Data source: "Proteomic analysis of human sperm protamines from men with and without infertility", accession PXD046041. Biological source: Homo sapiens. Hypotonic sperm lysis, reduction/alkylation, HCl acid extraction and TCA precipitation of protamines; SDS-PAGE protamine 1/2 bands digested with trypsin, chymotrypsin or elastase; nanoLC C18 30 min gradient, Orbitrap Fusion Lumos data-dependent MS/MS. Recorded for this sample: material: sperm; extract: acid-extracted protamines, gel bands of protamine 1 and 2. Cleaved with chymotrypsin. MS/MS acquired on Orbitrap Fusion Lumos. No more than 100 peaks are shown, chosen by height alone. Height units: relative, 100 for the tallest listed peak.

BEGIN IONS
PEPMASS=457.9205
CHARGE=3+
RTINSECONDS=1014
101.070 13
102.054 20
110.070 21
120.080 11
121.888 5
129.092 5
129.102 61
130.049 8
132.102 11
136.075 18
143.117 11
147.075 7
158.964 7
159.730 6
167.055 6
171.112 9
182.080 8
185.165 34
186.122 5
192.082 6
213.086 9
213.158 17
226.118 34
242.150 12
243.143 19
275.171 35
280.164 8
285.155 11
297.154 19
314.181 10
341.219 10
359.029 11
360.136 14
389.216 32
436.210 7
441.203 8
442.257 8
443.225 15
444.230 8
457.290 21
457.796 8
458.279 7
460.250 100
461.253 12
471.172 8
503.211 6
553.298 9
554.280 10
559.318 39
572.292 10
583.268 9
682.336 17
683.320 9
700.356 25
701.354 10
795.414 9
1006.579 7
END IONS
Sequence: VLQTEELVANKQ - near certain, 99%
Mods: none | Chemical formula: C59H102N16O21 | Calculated monoisotopic mass: 1370.7405 Da | Precursor mass error: -0.6 ppm | Matched intensity: 60% | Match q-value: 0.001 | Source protein: Semenogelin-1 (SEMG1, P04279) | Location: 195-206 | Taxon: Homo sapiens | Observed mass: 1370.740 Da
Ion assignments: 147.08 y1, 275.17 y2, 389.22 y3, 460.25 y4, 559.32 y5, 280.16 y5 2+, 213.16 b2, 341.22 b3, 442.26 b4, 700.36 b6, 130.05 y1-NH3, 443.23 y4-NH3, 553.30 b5-H2O, 554.28 b5-NH3, 682.34 b6-H2O, 683.32 b6-NH3, 795.41 b7-H2O, 185.17 a2, 143.12 int VA-CO, 171.11 int VA, 242.15 int LQ, 243.14 int NK, 285.16 int VAN, 314.18 int ANK, 101.07 immonium Q, 102.05 immonium E, 444.23 y4-NH3 iso1, 461.25 y4 iso1, 701.35 b6 iso1